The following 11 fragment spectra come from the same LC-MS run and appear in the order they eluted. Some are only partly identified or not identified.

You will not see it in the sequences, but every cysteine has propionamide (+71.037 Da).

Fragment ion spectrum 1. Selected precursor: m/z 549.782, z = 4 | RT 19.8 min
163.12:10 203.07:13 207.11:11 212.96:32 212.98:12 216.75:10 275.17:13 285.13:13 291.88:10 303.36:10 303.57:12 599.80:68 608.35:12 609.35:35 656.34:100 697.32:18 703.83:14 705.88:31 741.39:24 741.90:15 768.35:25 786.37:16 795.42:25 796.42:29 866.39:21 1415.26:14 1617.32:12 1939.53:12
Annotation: y2+ +QK 275.17; y10++ 599.80; y11++ +L 656.34; y12++ +V 705.88; y13++ +A 741.39; b7+ 786.37; b6-H2O+ 697.32; b7-H2O+ 768.35
Proposed peptide: EDQDKVAVLSQNRTEHAQK [very likely, 90%]

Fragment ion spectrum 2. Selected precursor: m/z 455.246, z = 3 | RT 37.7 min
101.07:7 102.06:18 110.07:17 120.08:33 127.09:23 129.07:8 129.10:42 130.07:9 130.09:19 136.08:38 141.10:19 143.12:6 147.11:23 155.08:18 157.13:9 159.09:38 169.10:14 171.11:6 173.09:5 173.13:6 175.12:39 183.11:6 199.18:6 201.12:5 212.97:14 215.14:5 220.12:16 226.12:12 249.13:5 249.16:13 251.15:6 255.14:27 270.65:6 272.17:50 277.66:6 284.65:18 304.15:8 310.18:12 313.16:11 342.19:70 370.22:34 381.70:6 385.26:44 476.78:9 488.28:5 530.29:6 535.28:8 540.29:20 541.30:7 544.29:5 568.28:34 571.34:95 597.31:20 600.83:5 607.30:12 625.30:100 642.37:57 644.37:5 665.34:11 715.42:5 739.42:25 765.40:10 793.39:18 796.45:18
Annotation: y1+ +R 175.12; y2+ +P 272.17; y3+ +L 385.26; y4+ +W 571.34; y5+ +A 642.37; y6+ +P 739.42; y6++ 370.22; y7+ +G 796.45; y10++ +GPE 540.29; b4+ 342.19; b5++ +P 220.12; b6+ +E 568.28; b6++ 284.65; b7+ +G 625.30; b7++ 313.16; b9+ +PA 793.39; y2-NH3+ 255.14; y4-NH3++ 277.66; b7-H2O+ 607.30; b7-H2O++ 304.15; a7+ 597.31; a9+ 765.40; internal AG-CO 101.07; internal GP-CO 127.09; internal AG 129.07; internal PA-CO 141.10; internal GP 155.08; internal PA 169.10; internal GPA 226.12; imm E 102.06; imm W 159.09
Proposed peptide: RAGGPEGPAWLPR [near certain, 99%]

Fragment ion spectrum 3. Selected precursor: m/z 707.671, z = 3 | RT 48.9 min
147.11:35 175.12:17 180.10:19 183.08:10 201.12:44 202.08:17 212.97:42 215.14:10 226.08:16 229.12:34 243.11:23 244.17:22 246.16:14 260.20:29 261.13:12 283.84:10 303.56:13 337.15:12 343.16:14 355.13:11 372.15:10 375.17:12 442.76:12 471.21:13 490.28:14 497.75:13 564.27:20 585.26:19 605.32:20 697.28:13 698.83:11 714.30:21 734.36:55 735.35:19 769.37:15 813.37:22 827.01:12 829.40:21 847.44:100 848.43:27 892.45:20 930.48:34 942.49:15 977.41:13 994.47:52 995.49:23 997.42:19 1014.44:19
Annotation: y1+ +K 147.11; y2+ +L 260.20; y4+ +TE 490.28; y5+ +D 605.32; y6+ +E 734.36; y7+ +I 847.44; y8+ +M[Oxidation] 994.47; y8++ 497.75; b2+ +VE 229.12; b3+ +N 343.16; b4+ +Q 471.21; b6+ +EN 714.30; b7+ +V 813.37; b9+ +SN 1014.44; y8-CH4SO+ 930.48; b6-NH3+ 697.28; b9-NH3+ 997.42; a2+ 201.12; internal SN 202.08; internal NQ 243.11; internal LM[Oxidation] 261.13; internal ENQ 372.15; internal NLM[Oxidation] 375.17
Proposed peptide: VENQENVSNLM[Oxidation]IEDTELK [near certain, 99%]

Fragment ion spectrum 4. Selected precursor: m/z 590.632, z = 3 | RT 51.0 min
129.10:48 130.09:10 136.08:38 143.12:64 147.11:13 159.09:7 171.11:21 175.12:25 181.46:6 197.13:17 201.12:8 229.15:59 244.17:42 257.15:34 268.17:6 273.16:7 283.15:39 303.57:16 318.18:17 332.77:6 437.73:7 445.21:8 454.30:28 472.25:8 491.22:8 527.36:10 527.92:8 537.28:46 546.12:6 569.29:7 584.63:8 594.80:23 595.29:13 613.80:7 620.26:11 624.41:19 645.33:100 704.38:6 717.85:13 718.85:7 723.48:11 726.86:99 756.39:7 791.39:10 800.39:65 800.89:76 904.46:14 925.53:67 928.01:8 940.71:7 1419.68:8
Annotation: y1+ +R 175.12; y9++ 537.28; y10++ +D 594.80; y11++ +T 645.33; y12++ +Y 726.86; y13++ +F 800.39; b2+ +GL 171.11; b3+ +F 318.18; y12-H2O++ 717.85; y13-H2O++ 791.39; a2+ 143.12; parent-H2O+++ 584.63; imm Y 136.08; y13++ isotope 800.89
Proposed peptide: GLFYTDSNGREILER [very likely, 90%]

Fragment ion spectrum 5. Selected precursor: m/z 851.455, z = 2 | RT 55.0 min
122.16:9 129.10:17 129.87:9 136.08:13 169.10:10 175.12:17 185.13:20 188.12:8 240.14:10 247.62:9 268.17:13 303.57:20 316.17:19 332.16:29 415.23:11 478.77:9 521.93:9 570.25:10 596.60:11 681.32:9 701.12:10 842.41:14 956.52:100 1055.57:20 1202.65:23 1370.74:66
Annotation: y1+ +R 175.12; y8+ 956.52; y10+ +FV 1202.65; y12+ +PA 1370.74; b2+ +IA 185.13; b3+ +M[Oxidation] 332.16; internal PA 169.10; internal PAF 316.17; internal PAFV 415.23; internal PTQQD 570.25
Proposed peptide: IAM[Oxidation]PAFVPTQQDVLR [very likely, 90%]

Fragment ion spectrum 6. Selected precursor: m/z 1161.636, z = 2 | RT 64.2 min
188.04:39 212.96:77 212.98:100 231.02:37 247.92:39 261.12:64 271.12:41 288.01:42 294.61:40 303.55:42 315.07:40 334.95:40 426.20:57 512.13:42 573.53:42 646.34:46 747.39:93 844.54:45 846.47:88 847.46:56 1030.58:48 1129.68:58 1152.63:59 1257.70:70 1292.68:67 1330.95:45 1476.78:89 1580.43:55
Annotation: y8+ 646.34; y9+ +T 747.39; y10+ +V 846.47; y12+ +AI 1030.58; y13+ +V 1129.68; y14+ +Q 1257.70; b12+ 1292.68; b14+ +AI 1476.78; parent-H2O++ 1152.63
Proposed peptide: SCLAAGLLQHQVAIVTGGGTGIGK [very likely, 90%]

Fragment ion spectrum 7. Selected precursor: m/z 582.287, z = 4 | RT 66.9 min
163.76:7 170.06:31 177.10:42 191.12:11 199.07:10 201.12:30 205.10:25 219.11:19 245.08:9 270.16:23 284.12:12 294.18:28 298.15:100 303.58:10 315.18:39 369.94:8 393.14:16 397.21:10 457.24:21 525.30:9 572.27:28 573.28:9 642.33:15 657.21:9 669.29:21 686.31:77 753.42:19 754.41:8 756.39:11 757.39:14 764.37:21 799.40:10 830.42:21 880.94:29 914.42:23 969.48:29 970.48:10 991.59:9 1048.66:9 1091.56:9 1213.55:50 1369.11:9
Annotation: y2+ +FK 294.18; y3+ +Y 457.24; y4+ +D 572.27; y5+ +N 686.31; y6+ +L 799.40; y7+ +D 914.42; b2+ +WK 315.18; b11++ 642.33; b13++ +ED 764.37; y5-NH3+ 669.29; b2-NH3+ 298.15; internal VT 201.12; internal DE 245.08; internal PAD 284.12; internal NDY 393.14; internal PADL 397.21; internal PADLK 525.30
Proposed peptide: WKPADLKEVTDEDLNDYFK [very likely, 90%]

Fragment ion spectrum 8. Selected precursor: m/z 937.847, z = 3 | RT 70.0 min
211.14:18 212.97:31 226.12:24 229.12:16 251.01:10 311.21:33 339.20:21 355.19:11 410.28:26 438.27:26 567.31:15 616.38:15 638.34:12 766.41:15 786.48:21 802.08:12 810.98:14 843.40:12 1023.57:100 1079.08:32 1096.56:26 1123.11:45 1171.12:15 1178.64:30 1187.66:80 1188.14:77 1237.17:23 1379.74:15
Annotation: y5+ 616.38; y7+ +AV 786.48; y12+ 1379.74; y14++ +KL 810.98; y18++ 1023.57; y20++ +AQ 1123.11; y21++ +E 1187.66; y22++ +V 1237.17; b3+ +AGP 226.12; b4+ +L 339.20; b5+ +V 438.27; b6+ +E 567.31; b7+ +A 638.34; b8+ +Q 766.41; y19-NH3++ 1079.08; y21-H2O++ 1178.64; a4+ 311.21; a5+ 410.28; internal PL 211.14; internal VE 229.12
Proposed peptide: AGPLVEAQPNVDKLVEDHLAVQSLIR [very likely, 90%]

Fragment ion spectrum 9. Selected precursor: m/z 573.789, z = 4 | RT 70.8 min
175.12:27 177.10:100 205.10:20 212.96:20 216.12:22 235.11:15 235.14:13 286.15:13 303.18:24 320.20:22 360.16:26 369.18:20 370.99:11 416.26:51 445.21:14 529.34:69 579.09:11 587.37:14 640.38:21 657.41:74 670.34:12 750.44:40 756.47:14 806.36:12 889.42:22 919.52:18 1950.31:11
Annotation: y1+ +R 175.12; y2+ +Q 303.18; y3+ +L 416.26; y4+ +L 529.34; y5+ +Q 657.41; y6+ +V 756.47; y7+ +Y 919.52; b2+ +GF 205.10; y2-NH3+ 286.15; y5-NH3+ 640.38; a2+ 177.10
Proposed peptide: GFFDPNTHENLTYVQLLQR [very likely, 90%]

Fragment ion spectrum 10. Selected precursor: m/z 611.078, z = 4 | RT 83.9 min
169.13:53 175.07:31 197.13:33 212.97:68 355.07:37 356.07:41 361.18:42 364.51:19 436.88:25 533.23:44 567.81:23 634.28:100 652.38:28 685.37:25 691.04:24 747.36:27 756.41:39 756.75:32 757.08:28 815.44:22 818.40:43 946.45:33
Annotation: y3+ +EGR 361.18; y5+ +GD 533.23; y6+ +T 634.28; y7+ +L 747.36; y8+ +A 818.40; y9+ +Q 946.45; y15++ 815.44; y19+++ 691.04; b2+ +SS 175.07; b22+++ 756.41; internal PV-CO 169.13; internal PV 197.13
Proposed peptide: SSPVEALKDLVDKLQALTGDEGR [very likely, 90%]

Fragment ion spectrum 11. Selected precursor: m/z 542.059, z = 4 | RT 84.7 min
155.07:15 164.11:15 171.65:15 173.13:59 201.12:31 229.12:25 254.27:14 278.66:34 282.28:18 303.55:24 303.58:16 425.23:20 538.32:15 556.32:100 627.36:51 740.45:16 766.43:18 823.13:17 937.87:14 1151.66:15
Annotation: y5+ 556.32; y5++ 278.66; y6+ +A 627.36; y7+ +I 740.45; b2+ +SI 201.12; a2+ 173.13; internal LD 229.12; internal PVLDL 538.32
Proposed peptide: SISTSLPVLDLIDAIAPNAVR [toss-up, 60%]

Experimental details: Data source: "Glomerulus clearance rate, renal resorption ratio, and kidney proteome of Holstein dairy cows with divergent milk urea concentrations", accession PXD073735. Sample: Bos taurus. Experimental condition: strain: German Holstein; material: kidney cortex and medulla; medium: total mixed ration, 15% crude protein. Enzyme used for proteolysis: trypsin. Spectra from Q Exactive HF.